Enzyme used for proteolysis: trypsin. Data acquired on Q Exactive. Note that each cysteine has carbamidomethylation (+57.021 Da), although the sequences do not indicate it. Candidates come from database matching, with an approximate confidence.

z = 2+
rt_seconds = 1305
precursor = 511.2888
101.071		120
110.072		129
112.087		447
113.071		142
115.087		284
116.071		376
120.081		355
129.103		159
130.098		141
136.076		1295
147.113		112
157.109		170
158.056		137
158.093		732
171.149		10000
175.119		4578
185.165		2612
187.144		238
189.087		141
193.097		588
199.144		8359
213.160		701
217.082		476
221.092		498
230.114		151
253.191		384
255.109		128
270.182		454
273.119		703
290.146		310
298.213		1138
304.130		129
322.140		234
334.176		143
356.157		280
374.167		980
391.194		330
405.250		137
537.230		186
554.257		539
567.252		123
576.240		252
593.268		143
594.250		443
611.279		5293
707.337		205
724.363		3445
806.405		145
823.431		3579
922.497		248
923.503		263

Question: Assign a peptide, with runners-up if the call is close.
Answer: VVVIGYTDR
Est. probability: 99%

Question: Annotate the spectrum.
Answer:
imm. R-NH3: 112.087
imm. Y: 136.076
y(1)-H2O: 157.109
y(1)-NH3: 158.093
a(2): 171.149
y(1): 175.119
int. VI-CO: 185.165
int. TD-CO: 189.087
int. GY-CO: 193.097
b(2): 199.144
int. VI: 213.160
int. TD: 217.082
int. GY: 221.092
int. VIG: 270.182
y(2)-NH3: 273.119
y(2): 290.146
b(3): 298.213
int. GYT-H2O: 304.130
int. GYT: 322.140
int. IGY: 334.176
y(3)-NH3: 374.167
y(3): 391.194
y(4)-NH3: 537.230
y(4): 554.257
y(5)-H2O: 593.268
y(5)-NH3: 594.250
y(5): 611.279
y(6)-NH3: 707.337
y(6): 724.363
y(7)-NH3: 806.405
y(7): 823.431
y(8): 922.497
y(8) isotope: 923.503

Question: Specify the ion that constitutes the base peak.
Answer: m/z 171.149 is identified as a(2), representing the first 2 residues (VV), charge 1+, minus CO.

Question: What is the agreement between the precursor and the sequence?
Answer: The m/z should be 511.2875 in theory, so the error is +2.6 ppm.

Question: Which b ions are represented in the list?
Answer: b2 and b3.